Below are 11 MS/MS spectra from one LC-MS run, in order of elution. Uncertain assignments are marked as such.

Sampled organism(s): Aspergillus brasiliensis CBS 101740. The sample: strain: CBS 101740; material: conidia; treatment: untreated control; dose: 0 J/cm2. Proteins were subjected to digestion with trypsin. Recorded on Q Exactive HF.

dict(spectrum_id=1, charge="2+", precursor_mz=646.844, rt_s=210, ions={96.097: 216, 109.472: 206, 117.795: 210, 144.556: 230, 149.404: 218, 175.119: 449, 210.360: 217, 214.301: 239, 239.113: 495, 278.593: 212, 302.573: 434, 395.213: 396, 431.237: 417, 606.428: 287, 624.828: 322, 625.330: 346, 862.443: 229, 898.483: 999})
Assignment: THRPVAAEAGQR
Certainty: 0.90
Next best: nothing close
Intensity explained: 49%; Cleavages seen: 4 of 11; Observed mass: 1291.673 Da
Assigned peaks:
| m/z | ion |
|---|---|
| 175.12 | y1 |
| 431.24 | y4 |
| 898.48 | y9 |
| 239.11 | b2 |
| 395.21 | b3 |
| 862.44 | b8 |

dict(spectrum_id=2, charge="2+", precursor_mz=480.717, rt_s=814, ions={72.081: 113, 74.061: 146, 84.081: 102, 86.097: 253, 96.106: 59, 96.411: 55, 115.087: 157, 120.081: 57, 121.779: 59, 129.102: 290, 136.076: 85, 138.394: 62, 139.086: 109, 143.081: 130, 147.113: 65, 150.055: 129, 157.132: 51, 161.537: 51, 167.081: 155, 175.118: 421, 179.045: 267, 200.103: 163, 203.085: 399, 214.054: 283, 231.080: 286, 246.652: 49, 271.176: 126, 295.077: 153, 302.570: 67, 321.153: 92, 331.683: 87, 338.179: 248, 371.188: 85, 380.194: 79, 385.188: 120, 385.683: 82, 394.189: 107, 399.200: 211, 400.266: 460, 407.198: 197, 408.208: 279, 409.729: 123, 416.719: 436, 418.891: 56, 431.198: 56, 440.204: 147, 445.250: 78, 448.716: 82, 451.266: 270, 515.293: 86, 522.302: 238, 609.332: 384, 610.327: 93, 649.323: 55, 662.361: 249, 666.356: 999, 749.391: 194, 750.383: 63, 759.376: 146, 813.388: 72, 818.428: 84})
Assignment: M(+15.99)M(+15.99)GSALYR
Certainty: 0.99
Next best: nothing close
Intensity explained: 39%; Cleavages seen: 7 of 7; Observed mass: 959.419 Da
Assigned peaks:
| m/z | ion |
|---|---|
| 175.12 | y1 |
| 338.18 | y2 |
| 451.27 | y3 |
| 522.30 | y4 |
| 609.33 | y5 |
| 666.36 | y6 |
| 813.39 | y7 |
| 407.20 | y7^2+ |
| 295.08 | b2 |
| 321.15 | y2-NH3 |
| 649.32 | y6-NH3 |
| 749.39 | y7-CH4SO |
| 231.08 | b2-CH4SO |
| 448.72 | prec-CH4SO^2+ |
| 86.10 | imm. L/I |
| 136.08 | imm. Y |
Probably mixed in: AAGVFDPKR (2+, m/z 480.77): b2 143.08, b3 200.10, y3 400.27, y4 515.29, y5 662.36

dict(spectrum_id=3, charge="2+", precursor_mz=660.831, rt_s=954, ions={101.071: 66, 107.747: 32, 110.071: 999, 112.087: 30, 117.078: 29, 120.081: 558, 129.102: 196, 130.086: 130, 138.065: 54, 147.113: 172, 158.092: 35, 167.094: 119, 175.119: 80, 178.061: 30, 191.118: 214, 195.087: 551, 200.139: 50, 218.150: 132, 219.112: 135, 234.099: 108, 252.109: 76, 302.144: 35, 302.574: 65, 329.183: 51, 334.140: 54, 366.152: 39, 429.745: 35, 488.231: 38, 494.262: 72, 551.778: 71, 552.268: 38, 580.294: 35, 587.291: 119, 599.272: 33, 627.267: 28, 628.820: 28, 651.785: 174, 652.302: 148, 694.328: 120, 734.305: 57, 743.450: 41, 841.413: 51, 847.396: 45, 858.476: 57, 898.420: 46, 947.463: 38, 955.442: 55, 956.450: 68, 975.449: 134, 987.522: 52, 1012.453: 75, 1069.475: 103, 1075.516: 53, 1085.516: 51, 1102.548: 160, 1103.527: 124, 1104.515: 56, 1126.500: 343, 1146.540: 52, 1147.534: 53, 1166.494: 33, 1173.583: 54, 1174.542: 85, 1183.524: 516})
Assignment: FADEDRIQQAK
Certainty: 0.99
Next best: nothing close
Intensity explained: 42%; Cleavages seen: 10 of 10; Observed mass: 1319.647 Da
Assigned peaks:
| m/z | ion |
|---|---|
| 147.11 | y1 |
| 218.15 | y2 |
| 743.45 | y6 |
| 858.48 | y7 |
| 429.75 | y7^2+ |
| 987.52 | y8 |
| 494.26 | y8^2+ |
| 1102.55 | y9 |
| 551.78 | y9^2+ |
| 1173.58 | y10 |
| 587.29 | y10^2+ |
| 219.11 | b2 |
| 334.14 | b3 |
| 734.31 | b6 |
| 847.40 | b7 |
| 975.45 | b8 |
| 488.23 | b8^2+ |
| 1103.53 | b9 |
| 552.27 | b9^2+ |
| 1174.54 | b10 |
| 129.10 | y1-H2O |
| 130.09 | y1-NH3 |
| 200.14 | y2-H2O |
| 329.18 | y3-NH3 |
| 1085.52 | b9-H2O |
| 191.12 | a2 |
| 947.46 | a8 |
| 1075.52 | a9 |
| 101.07 | imm. Q |
| 112.09 | imm. R-NH3 |
| 120.08 | imm. F |
Probably mixed in: HGGGGGGFGGGGFGSR (2+, m/z 660.80): y1 175.12, b2 195.09, b3 252.11, b5 366.15, b8 627.27, y8 694.33, y10 898.42, y11 955.44, y12 1012.45, y13 1069.48, y14 1126.50, y15 1183.52

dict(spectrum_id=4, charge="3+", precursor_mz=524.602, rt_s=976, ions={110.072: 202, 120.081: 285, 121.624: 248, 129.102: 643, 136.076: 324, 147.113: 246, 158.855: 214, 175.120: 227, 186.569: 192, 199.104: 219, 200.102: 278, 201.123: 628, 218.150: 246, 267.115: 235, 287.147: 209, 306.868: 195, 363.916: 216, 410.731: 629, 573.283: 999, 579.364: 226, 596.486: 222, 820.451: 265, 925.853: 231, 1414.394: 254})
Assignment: AQEKISENVPEEAK
Certainty: 0.90
Next best: nothing close
Intensity explained: 43%; Cleavages seen: 4 of 13; Observed mass: 1570.784 Da
Assigned peaks:
| m/z | ion |
|---|---|
| 147.11 | y1 |
| 218.15 | y2 |
| 573.28 | y5 |
| 287.15 | y5^2+ |
| 200.10 | b2 |
| 129.10 | y1-H2O |
| 201.12 | y2-NH3 |

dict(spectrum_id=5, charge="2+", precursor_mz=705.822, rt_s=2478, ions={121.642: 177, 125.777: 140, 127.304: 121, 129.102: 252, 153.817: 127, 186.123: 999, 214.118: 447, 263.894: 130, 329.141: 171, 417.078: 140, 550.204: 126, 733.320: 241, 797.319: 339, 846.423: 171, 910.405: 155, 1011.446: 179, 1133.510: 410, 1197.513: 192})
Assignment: NVDATIQSM(+15.99)EMR
Certainty: 0.45
Next best: NVDATIQSMEM(+15.99)R (prob. 0.45)
The fragments leave the site open.
Observed mass: 1409.629 Da
Assigned peaks for the leading candidate:
| m/z | ion |
|---|---|
| 797.32 | y6 |
| 910.41 | y7 |
| 1011.45 | y8 |
| 1197.51 | y10 |
| 214.12 | b2 |
| 329.14 | b3 |
| 733.32 | y6-CH4SO |
| 1133.51 | y10-CH4SO |
| 186.12 | a2 |

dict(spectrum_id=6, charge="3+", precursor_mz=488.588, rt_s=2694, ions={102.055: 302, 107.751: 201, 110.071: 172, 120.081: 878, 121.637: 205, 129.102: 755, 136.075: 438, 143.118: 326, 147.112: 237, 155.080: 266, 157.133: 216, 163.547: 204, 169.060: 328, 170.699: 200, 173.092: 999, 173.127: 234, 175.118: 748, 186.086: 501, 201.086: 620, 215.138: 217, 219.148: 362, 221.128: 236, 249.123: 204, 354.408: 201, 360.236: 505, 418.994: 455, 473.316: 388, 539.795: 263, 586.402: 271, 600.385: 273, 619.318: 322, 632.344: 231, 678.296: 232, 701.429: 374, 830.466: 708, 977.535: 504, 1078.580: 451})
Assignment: AEGQTFEDLIGKR
Certainty: 0.99
Next best: nothing close
Intensity explained: 58%; Cleavages seen: 9 of 12; Observed mass: 1462.742 Da
Assigned peaks:
| m/z | ion |
|---|---|
| 175.12 | y1 |
| 360.24 | y3 |
| 473.32 | y4 |
| 586.40 | y5 |
| 701.43 | y6 |
| 830.47 | y7 |
| 977.54 | y8 |
| 1078.58 | y9 |
| 539.80 | y9^2+ |
| 632.34 | y11^2+ |
| 201.09 | b2 |
| 173.09 | a2 |
| 186.09 | int GQ |
| 221.13 | int TF-CO |
| 249.12 | int TF |
| 102.06 | imm. E |
| 120.08 | imm. F |

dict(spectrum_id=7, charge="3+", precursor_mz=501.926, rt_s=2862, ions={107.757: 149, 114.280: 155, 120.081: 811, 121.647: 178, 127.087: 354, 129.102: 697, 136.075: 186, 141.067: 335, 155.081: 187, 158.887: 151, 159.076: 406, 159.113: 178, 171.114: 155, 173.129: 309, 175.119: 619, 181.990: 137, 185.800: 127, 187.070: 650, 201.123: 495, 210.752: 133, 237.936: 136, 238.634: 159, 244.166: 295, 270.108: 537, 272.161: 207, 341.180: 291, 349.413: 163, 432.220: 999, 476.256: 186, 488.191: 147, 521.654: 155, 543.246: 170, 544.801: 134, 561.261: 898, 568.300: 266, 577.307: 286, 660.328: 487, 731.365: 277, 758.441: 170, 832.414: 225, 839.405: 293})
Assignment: GEISIATTAVEGAER
Certainty: 0.99
Next best: nothing close
Intensity explained: 38%; Cleavages seen: 7 of 14; Observed mass: 1502.756 Da
Assigned peaks:
| m/z | ion |
|---|---|
| 175.12 | y1 |
| 432.22 | y4 |
| 561.26 | y5 |
| 660.33 | y6 |
| 731.37 | y7 |
| 832.41 | y8 |
| 187.07 | b2 |
| 543.25 | y5-H2O |
| 159.08 | a2 |
| 272.16 | a3 |

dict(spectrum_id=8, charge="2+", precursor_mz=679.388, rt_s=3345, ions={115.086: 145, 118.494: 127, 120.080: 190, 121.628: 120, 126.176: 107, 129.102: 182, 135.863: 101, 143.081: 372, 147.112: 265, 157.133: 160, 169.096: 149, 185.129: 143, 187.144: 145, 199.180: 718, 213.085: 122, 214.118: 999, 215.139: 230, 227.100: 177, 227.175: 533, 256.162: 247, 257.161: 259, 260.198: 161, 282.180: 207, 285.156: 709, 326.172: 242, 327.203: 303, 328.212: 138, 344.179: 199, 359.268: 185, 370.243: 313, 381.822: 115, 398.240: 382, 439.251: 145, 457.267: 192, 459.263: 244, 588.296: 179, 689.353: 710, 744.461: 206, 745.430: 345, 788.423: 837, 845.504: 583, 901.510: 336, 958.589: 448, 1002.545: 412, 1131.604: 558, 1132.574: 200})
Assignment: ILETLVTEANVR
Certainty: 0.99
Next best: nothing close
Intensity explained: 39%; Cleavages seen: 6 of 11; Observed mass: 1356.761 Da
Assigned peaks:
| m/z | ion |
|---|---|
| 459.26 | y4 |
| 689.35 | y6 |
| 788.42 | y7 |
| 901.51 | y8 |
| 1002.55 | y9 |
| 1131.60 | y10 |
| 227.18 | b2 |
| 457.27 | b4 |
| 257.16 | y2-NH3 |
| 439.25 | b4-H2O |
| 199.18 | a2 |
| 326.17 | int LET-H2O |
| 344.18 | int LET |
Probably mixed in: AAAALITGNTIVIK (2+, m/z 678.42): b2 143.08, y1 147.11, b3 214.12, y2 260.20, b4 285.16, b5 398.24, y7 744.46, y8 845.50, y9 958.59

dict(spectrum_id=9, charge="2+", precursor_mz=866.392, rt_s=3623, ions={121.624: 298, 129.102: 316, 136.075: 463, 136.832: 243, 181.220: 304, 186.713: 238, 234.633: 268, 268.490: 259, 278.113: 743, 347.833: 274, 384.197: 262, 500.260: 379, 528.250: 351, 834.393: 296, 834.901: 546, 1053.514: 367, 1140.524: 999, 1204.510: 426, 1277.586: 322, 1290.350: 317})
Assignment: YNLHSLDEYFAM(+15.99)GR
Certainty: 0.60
Next best: nothing close
Observed mass: 1730.769 Da
Assigned peaks:
| m/z | ion |
|---|---|
| 1204.51 | y10 |
| 278.11 | b2 |
| 528.25 | b4 |
| 1277.59 | y11-CH4SO |
| 500.26 | a4 |
| 834.39 | prec-CH4SO^2+ |
| 136.08 | imm. Y |
| 834.90 | prec-CH4SO^2+ isotope |

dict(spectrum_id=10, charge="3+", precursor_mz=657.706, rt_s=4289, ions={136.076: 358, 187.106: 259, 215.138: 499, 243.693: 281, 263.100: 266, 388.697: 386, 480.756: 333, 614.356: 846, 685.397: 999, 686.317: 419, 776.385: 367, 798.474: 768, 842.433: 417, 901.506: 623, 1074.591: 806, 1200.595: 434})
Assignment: EGAKYNIIANVIAPIAASR
Certainty: 0.90
Next best: nothing close
Intensity explained: 50%; Cleavages seen: 5 of 18; Observed mass: 1970.096 Da
Assigned peaks:
| m/z | ion |
|---|---|
| 614.36 | y6 |
| 685.40 | y7 |
| 798.47 | y8 |
| 776.39 | b7 |
| 388.70 | b7^2+ |
| 480.76 | b9^2+ |
| 136.08 | imm. Y |

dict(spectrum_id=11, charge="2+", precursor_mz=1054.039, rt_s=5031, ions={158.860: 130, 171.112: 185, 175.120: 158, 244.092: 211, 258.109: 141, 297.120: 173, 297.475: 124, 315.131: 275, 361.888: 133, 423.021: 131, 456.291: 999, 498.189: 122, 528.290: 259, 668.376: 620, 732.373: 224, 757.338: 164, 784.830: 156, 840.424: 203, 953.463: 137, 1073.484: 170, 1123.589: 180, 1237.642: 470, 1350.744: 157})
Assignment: QEAADELINGLLGDPDPALR
Certainty: 0.90
Next best: nothing close
Intensity explained: 58%; Cleavages seen: 7 of 19; Observed mass: 2106.063 Da
Assigned peaks:
| m/z | ion |
|---|---|
| 175.12 | y1 |
| 456.29 | y4 |
| 668.38 | y6 |
| 840.42 | y8 |
| 1237.64 | y12 |
| 1350.74 | y13 |
| 258.11 | b2 |
| 757.34 | b7 |
| 498.19 | b5-NH3 |
| 171.11 | int GL |